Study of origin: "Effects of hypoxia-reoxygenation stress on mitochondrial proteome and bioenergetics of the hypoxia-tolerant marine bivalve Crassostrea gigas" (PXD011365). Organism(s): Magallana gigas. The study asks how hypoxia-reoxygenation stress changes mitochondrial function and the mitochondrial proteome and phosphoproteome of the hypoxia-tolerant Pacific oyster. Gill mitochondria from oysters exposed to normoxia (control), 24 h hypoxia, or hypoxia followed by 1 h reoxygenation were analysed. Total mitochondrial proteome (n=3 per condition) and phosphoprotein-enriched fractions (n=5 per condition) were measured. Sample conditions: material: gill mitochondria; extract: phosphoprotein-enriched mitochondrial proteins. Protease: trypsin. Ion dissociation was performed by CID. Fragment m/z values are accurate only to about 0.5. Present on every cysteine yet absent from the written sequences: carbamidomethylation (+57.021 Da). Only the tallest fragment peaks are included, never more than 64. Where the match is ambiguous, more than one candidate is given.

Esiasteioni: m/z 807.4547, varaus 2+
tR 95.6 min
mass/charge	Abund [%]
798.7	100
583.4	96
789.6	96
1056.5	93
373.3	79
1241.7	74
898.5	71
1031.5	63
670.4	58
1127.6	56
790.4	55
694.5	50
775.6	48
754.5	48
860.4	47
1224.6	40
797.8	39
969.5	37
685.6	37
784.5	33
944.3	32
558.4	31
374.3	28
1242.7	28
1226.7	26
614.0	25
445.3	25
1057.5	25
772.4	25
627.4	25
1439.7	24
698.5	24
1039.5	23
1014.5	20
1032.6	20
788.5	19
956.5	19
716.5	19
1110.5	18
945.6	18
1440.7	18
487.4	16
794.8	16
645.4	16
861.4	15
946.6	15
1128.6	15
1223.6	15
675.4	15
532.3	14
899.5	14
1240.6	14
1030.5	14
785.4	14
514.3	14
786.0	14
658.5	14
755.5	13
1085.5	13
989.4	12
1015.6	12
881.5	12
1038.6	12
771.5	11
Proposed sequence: IIFIASANNSPLPTR (prob. 99%)
Mods: none | Molecular formula: C73H120N20O21 | Theoretical neutral mass: 1612.8937 Da | Bonds covered: 11 of 14 | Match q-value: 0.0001 | Precursor neutral mass: 1612.895 Da | Order not shown by the fragments: P11-L12, P13-T14
Ions assigned: precursor-H2O++ (798.7) | y5 (583.4) | y10 (1056.5) | y3 (373.3) | b12 (1241.7) | y8 (898.5) | b10 (1031.5) | y6 (670.4) | y11 (1127.6) | y13++ (694.5) | b12-NH3 (1224.6) | y9 (969.5) | y7 (784.5) | b5 (558.4) | b12 M+1 (1242.7) | y10 M+1 (1057.5) | b6-H2O (627.4) | b14 (1439.7) | y10-NH3 (1039.5) | b10-NH3 (1014.5) | b10 M+1 (1032.6) | b7 (716.5) | b11-H2O or y11-NH3 (1110.5) | b14 M+1 (1440.7) | b4 (487.4) | b6 (645.4) | y12-NH3 or b12-H2O (1223.6) | y8 M+1 (899.5) | y12 (1240.6) | y7 M+1 (785.4) | b10-NH3 M+1 (1015.6) | y10-H2O (1038.6)